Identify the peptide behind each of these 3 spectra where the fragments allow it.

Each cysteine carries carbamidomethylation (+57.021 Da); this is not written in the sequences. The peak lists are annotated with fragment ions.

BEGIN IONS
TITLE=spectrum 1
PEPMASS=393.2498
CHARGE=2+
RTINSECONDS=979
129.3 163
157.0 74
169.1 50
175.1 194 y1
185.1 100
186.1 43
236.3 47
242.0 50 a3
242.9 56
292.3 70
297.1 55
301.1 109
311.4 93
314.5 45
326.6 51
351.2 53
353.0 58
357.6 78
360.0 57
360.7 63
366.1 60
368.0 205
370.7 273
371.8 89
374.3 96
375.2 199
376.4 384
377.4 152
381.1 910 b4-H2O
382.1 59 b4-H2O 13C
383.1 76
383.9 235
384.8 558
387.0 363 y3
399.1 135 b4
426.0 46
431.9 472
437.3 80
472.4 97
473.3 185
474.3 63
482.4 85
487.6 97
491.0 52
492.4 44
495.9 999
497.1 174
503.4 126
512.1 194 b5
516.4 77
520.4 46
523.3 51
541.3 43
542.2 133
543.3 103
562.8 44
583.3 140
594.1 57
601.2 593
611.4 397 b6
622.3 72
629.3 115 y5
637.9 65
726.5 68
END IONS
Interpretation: GVLELVR [tentative]

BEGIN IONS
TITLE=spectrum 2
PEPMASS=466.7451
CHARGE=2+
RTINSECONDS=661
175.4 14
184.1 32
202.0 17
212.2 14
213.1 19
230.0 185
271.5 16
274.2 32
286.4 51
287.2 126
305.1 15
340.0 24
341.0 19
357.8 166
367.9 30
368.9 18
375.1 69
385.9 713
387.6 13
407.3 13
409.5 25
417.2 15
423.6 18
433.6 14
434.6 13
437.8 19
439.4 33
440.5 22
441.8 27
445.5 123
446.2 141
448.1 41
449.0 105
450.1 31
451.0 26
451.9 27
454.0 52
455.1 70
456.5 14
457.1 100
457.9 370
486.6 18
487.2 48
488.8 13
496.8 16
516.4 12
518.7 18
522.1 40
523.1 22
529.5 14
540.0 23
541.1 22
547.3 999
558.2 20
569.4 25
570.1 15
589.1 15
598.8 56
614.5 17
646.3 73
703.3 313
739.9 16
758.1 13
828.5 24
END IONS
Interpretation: unassigned

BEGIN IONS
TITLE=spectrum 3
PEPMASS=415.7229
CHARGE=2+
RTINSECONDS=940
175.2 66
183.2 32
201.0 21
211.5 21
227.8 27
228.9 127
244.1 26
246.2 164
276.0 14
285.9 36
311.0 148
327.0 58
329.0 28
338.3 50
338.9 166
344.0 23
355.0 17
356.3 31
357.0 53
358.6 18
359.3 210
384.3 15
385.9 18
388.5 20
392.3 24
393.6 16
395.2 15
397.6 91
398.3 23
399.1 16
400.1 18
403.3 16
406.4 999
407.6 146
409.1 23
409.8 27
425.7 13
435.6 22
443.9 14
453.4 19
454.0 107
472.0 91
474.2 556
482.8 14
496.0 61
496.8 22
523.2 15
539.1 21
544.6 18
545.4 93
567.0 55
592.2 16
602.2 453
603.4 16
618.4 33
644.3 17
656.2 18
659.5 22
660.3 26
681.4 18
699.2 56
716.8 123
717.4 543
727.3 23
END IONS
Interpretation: none found

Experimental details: Proteins were digested with trypsin. Instrument: LTQ Orbitrap (fragmentation by CID). Fragments were measured at unit resolution, so match them within 0.5 m/z.